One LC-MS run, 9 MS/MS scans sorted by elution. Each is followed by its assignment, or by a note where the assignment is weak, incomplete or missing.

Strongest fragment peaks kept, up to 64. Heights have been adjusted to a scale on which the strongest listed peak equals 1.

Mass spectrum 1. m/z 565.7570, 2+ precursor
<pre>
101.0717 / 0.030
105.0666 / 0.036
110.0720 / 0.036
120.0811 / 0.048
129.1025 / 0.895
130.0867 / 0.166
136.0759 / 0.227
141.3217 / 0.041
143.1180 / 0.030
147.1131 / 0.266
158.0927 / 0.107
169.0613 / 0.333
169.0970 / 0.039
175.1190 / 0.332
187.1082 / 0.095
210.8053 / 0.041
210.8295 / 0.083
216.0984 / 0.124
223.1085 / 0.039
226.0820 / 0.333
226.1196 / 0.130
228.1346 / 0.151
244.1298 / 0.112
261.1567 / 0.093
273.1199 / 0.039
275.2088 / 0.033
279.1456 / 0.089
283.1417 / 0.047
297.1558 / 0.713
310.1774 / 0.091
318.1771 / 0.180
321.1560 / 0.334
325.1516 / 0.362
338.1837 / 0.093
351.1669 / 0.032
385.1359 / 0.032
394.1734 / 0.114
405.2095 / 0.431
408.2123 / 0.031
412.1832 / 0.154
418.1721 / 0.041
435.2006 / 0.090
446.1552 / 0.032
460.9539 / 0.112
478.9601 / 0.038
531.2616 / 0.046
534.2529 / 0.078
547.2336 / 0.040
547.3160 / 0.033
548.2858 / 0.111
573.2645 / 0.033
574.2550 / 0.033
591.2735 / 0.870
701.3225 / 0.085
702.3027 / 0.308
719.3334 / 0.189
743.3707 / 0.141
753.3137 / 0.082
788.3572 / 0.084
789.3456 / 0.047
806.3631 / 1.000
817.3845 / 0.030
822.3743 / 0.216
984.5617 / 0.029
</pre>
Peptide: AN(-nh3)GVSQGESGNK
Est. probability: 75%
Alternatives: none of these 25%
Fragment ions:
ion	m/z
imm(Q)	101.0717
y1-H2O	129.1025
y1-NH3	130.0867
y1	147.1131
b2	169.0613
internal-VS-H2O	169.0970
internal-VS	187.1082
internal-SQ	216.0984
b3	226.0820
y2-NH3	244.1298
y2	261.1567
internal-SQG	273.1199
a4	297.1558
y3	318.1771
b4	325.1516
y7-H2O²⁺	351.1669
b5-H2O	394.1734
y4	405.2095
b5	412.1832
y5	534.2529
y6-H2O	573.2645
y6	591.2735
y7-H2O	701.3225
y7-NH3	702.3027
y7	719.3334
y8-H2O	788.3572
y8-NH3	789.3456
y8	806.3631

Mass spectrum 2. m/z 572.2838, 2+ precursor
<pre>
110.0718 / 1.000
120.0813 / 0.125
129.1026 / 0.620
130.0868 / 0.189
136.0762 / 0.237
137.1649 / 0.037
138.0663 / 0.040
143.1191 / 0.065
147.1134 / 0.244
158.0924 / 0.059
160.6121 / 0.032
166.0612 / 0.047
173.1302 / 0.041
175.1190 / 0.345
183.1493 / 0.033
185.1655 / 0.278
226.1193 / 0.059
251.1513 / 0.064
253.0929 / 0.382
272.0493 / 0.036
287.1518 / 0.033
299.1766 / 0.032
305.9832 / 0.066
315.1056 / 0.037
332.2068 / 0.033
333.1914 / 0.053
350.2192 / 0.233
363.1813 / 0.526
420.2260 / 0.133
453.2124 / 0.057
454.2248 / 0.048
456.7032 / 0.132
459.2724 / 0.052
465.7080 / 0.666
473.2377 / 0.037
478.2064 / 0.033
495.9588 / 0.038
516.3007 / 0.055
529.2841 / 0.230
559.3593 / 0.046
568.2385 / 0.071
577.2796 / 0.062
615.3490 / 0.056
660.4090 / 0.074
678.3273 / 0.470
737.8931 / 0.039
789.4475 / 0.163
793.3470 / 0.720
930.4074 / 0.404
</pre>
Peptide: VIHDTVDMGR as its M+1 isotope
Est. probability: 99%
Fragment ions:
ion	m/z
imm(H)	110.0718
y1-NH3	158.0924
y1	175.1190
a2	185.1655
internal-IH	251.1513
internal-HD	253.0929
b3-H2O	332.2068
b3	350.2192
y3	363.1813
internal-HDTV	453.2124
y8-H2O²⁺	456.7032
y8²⁺	465.7080
y4	478.2064
y5	577.2796
y6	678.3273
y7	793.3470
y8	930.4074

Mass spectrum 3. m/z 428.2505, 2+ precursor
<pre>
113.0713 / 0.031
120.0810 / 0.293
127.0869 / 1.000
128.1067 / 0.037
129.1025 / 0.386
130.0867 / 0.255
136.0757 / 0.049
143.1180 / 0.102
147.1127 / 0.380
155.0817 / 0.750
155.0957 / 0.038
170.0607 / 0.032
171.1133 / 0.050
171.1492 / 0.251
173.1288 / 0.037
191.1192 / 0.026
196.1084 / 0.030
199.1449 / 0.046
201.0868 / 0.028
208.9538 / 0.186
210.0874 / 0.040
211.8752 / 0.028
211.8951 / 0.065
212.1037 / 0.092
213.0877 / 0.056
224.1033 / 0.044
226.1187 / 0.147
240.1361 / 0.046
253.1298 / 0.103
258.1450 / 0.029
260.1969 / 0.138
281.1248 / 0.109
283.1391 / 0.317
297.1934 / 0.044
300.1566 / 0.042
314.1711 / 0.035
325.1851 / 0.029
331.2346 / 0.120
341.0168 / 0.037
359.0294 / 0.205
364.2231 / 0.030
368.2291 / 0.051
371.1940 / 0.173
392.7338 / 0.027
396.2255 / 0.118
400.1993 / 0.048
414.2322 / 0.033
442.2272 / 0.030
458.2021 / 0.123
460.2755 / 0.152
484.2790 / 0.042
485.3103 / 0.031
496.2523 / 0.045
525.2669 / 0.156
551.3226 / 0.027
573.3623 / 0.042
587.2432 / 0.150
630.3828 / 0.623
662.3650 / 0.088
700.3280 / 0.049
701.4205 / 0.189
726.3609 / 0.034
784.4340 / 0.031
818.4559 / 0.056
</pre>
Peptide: (+26)-AGAGIEALK
Est. probability: 85%
Alternatives: none of these 15%
Fragment ions:
ion	m/z
a2	127.0869
y1-H2O	129.1025
y1-NH3	130.0867
internal-GI-CO	143.1180
y1	147.1127
b2	155.0817
internal-GI	171.1133
internal-EA	201.0868
b3	226.1187
y2	260.1969
b4	283.1391
internal-GIE	300.1566
internal-IEA	314.1711
y3	331.2346
a5	368.2291
internal-AGIE	371.1940
b5	396.2255
y4	460.2755
b6	525.2669
y5	573.3623
y6	630.3828
y7	701.4205

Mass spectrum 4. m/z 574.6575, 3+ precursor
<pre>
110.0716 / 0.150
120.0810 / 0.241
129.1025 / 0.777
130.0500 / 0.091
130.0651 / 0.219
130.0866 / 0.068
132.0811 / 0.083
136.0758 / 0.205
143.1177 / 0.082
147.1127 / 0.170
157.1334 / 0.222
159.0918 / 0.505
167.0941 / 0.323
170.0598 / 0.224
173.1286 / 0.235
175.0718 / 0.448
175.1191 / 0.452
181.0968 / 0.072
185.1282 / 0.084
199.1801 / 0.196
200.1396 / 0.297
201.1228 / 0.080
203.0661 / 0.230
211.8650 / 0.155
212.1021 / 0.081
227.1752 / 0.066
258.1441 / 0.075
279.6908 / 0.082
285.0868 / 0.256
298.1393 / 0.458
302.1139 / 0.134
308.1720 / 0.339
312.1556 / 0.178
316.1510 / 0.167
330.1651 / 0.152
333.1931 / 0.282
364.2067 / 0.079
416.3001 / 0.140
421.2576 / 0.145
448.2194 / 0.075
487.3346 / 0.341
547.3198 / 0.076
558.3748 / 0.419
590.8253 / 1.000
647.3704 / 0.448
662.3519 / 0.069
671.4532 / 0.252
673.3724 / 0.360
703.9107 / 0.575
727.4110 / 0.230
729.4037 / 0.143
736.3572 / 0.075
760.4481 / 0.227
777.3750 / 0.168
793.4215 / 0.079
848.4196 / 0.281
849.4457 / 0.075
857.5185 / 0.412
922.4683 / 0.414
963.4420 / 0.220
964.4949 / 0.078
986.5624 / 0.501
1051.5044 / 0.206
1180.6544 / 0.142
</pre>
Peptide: DSIIIH(cam)EGELAALKR
Est. probability: 75%
Alternatives: none of these 25%
Fragment ions:
ion	m/z
imm(H)	110.0716
internal-LA-CO	157.1334
internal-SI-CO	173.1286
a2	175.0718
y1	175.1191
internal-LA	185.1282
internal-II-CO	199.1801
y3-NH3²⁺	200.1396
internal-SI	201.1228
b2	203.0661
internal-II	227.1752
y5²⁺	279.6908
b3-H2O	298.1393
internal-IH(cam)	308.1720
b3	316.1510
y3	416.3001
internal-IIH(cam)	421.2576
y4	487.3346
y5	558.3748
y10²⁺	590.8253
y11²⁺	647.3704
y6	671.4532
y12²⁺	703.9107
y13²⁺	760.4481
y8	857.5185
b8	922.4683
y9	986.5624
b9	1051.5044
y10	1180.6544

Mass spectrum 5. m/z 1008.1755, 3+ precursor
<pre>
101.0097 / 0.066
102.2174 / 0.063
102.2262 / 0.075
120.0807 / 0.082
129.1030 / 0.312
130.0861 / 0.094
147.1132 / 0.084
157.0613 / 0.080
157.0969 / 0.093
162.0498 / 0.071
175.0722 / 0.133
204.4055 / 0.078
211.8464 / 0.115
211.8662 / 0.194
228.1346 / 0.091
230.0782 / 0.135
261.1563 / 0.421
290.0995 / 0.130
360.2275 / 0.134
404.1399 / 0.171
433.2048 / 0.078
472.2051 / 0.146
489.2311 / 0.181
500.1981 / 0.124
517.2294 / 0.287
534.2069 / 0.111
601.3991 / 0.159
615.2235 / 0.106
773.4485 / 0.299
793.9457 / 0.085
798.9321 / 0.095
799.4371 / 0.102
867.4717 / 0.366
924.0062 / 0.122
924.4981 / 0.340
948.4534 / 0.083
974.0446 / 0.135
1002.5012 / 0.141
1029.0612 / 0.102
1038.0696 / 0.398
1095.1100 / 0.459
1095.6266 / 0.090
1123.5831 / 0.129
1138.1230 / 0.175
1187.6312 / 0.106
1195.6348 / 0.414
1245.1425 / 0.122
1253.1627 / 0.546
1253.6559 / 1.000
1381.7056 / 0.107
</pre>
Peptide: SSDNLDDSIEVIHDRPVQIDGDKLVNK as its M+1 isotope
Est. probability: 99%
Fragment ions:
ion	m/z
y1-H2O	129.1030
y1-NH3	130.0861
y1	147.1132
b2-H2O	157.0613
b2	175.0722
internal-NL	228.1346
internal-DN	230.0782
y2	261.1563
b3	290.0995
y3	360.2275
b4	404.1399
a5	489.2311
b5-NH3	500.1981
b5	517.2294
y5	601.3991
b6-NH3	615.2235
y7	773.4485
y14²⁺	798.9321
y14²⁺ 13C	799.4371
y15²⁺	867.4717
y16²⁺	924.0062
y18-H2O²⁺	1029.0612
y18²⁺	1038.0696
y20²⁺	1138.1230
y21²⁺	1195.6348
y22²⁺	1253.1627
y22²⁺ 13C	1253.6559

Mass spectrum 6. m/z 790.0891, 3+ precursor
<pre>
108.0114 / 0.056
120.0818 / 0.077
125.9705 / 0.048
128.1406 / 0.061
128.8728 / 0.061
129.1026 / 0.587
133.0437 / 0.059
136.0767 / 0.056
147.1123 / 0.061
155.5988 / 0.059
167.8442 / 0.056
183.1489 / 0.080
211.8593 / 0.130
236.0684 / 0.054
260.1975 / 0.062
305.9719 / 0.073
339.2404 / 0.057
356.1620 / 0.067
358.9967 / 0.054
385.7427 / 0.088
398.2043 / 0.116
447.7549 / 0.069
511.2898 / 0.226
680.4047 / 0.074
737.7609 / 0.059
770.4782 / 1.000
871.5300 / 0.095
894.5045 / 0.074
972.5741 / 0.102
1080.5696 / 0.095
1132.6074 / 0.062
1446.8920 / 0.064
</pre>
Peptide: GVPIKLNNVN(deam)GEC(cam)TTPTGAAIIK
Est. probability: 65%
Alternatives: GVPIKLN(deam)NVNGEC(cam)TTPTGAAIIK 10%; GVPIKLNN(deam)VNGEC(cam)TTPTGAAIIK 10%
Fragment ions (top candidate):
ion	m/z
a2	129.1026
imm(C(cam))	133.0437
y1	147.1123
y2	260.1975
internal-PIK	339.2404
y8²⁺	385.7427
internal-PTGAA	398.2043
internal-PTGAAI	511.2898
y8	770.4782
y9	871.5300
y10	972.5741
y11	1132.6074

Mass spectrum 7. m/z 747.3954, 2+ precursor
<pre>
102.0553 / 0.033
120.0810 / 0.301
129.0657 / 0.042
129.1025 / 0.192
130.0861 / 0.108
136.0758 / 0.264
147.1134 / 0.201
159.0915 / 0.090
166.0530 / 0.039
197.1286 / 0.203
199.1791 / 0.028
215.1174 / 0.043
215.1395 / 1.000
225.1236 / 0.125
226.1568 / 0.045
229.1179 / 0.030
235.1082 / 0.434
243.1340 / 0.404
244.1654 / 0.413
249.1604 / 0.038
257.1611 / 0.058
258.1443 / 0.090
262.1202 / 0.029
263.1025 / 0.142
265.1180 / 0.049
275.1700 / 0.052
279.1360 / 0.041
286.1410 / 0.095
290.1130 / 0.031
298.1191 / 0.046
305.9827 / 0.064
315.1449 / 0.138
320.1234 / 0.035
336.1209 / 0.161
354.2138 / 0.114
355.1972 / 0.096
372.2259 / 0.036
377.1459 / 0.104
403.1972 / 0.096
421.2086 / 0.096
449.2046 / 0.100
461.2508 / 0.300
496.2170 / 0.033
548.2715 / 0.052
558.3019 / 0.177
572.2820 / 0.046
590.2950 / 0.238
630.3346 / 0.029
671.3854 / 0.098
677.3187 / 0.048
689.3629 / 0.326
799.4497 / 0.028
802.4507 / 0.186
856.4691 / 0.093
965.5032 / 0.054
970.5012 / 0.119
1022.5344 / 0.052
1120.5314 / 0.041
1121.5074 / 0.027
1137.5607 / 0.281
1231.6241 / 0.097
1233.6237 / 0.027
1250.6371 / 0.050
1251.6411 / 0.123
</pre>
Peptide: EILN(deam)GYIVEWQK as its M+1 isotope
Est. probability: 90%
Fragment ions:
ion	m/z
a1	102.0553
y1-H2O	129.1025
y1-NH3	130.0861
imm(Y)	136.0758
y1	147.1134
imm(W)	159.0915
a2	215.1395
b2-H2O	225.1236
internal-LN(deam)	229.1179
b2	243.1340
y2-H2O	257.1611
y2-NH3	258.1443
y2	275.1700
internal-LN(deam)G	286.1410
internal-WQ	315.1449
internal-N(deam)GY	336.1209
internal-LN(deam)GY	449.2046
y3	461.2508
y4-H2O	572.2820
y4	590.2950
y5	689.3629
y6	802.4507
y7	965.5032
y8	1022.5344
y9-NH3	1120.5314
y9	1137.5607
y10-NH3	1233.6237
y10	1250.6371
y10 13C	1251.6411

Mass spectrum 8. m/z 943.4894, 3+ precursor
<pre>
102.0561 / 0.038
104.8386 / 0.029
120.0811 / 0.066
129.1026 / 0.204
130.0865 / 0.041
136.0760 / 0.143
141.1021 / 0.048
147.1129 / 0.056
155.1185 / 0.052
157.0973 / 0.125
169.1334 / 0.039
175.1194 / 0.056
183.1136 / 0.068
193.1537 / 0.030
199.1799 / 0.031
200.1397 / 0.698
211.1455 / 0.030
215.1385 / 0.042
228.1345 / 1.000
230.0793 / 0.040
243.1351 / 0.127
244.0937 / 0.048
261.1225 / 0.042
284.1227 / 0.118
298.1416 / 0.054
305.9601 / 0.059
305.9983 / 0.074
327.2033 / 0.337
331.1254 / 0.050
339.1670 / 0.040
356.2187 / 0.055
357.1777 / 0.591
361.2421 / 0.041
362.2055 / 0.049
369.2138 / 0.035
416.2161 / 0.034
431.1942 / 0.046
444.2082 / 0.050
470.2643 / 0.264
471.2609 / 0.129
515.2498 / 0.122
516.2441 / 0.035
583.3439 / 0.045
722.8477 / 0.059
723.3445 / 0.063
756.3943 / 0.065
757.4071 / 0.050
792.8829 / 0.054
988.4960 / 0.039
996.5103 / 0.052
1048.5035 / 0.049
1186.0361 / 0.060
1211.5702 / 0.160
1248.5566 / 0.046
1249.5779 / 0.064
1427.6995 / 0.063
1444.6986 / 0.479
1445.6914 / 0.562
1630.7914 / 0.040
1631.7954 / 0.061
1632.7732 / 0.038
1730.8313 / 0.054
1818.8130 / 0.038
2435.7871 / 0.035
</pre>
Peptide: NIELIASENIVSVPVMETMGSHLTNK as its M+2 isotope
Est. probability: 85%
Alternatives: none of these 15%
Fragment ions:
ion	m/z
imm(E)	102.0561
y1-H2O	129.1026
y1-NH3	130.0865
y1	147.1129
a2	200.1397
internal-LT	215.1385
b2	228.1345
internal-IE	243.1351
internal-EN	244.0937
internal-NIV	327.2033
internal-SEN	331.1254
b3-H2O	339.1670
internal-IEL	356.2187
b3	357.1777
y3	362.2055
internal-SENI	444.2082
b4	470.2643
b5	583.3439
y13²⁺	722.8477
y13²⁺ 13C	723.3445
y7	756.3943
y9	988.4960
y11	1248.5566
y13	1444.6986
y13 13C	1445.6914
y15	1630.7914
y15 13C	1631.7954

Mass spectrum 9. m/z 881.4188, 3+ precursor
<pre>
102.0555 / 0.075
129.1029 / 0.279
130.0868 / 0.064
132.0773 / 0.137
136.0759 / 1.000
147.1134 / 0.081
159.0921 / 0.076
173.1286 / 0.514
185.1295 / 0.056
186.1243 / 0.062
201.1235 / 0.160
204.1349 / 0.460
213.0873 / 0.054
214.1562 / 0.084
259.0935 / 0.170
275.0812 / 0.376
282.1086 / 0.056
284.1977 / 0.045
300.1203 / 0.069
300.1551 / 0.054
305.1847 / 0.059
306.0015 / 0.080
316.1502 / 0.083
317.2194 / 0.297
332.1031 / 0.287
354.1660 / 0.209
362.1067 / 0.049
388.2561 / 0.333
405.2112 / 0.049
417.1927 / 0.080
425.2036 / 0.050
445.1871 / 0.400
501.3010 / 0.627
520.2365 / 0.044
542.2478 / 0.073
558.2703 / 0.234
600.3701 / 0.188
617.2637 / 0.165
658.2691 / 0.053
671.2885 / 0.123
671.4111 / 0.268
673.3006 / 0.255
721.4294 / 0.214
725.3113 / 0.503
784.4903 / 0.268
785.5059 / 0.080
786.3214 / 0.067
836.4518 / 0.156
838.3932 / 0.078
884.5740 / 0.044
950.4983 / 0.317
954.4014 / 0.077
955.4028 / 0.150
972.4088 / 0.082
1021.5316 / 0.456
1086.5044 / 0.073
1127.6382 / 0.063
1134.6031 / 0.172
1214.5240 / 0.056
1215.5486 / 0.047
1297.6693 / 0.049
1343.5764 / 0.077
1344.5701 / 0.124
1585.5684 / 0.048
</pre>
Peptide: NC(cam)GLIDPDSIEEYIANDGYLALGK as its M+2 isotope
Est. probability: 99%
Fragment ions:
ion	m/z
imm(E)	102.0555
y1-H2O	129.1029
y1-NH3	130.0868
imm(Y)	136.0759
y1	147.1134
internal-SI-CO	173.1286
internal-IA	185.1295
y2-H2O	186.1243
internal-SI	201.1235
y2	204.1349
internal-DP	213.0873
internal-EE	259.0935
b2	275.0812
internal-PDS-H2O	282.1086
internal-GLI	284.1977
internal-PDS	300.1203
internal-DSI	316.1502
y3	317.2194
b3	332.1031
y4	388.2561
internal-GYLA	405.2112
a4	417.1927
b4	445.1871
internal-PDSIE	542.2478
b5	558.2703
internal-PDSIEE	671.2885
b6	673.3006
y7	721.4294
y8	836.4518
y9	950.4983
b9-H2O	954.4014
b9-H2O 13C	955.4028
b9	972.4088
y10	1021.5316
y11	1134.6031
b11	1214.5240
y12	1297.6693
b12	1343.5764
b12 13C	1344.5701

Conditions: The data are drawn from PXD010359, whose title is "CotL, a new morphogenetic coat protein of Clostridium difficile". Sample from Clostridioides difficile 630. The study characterises CotL, a spore coat protein of Clostridioides difficile needed for assembly of the spore coat and exosporium. Shotgun proteomics of purified spores was used to identify spore proteins. Only one run, from strain 630 spores, is deposited here. Recorded for this sample: strain: 630; material: spores; extract: total spore proteins, urea 8 M. Proteolytic enzyme: trypsin. Data were collected with HCD fragmentation on Q Exactive HF.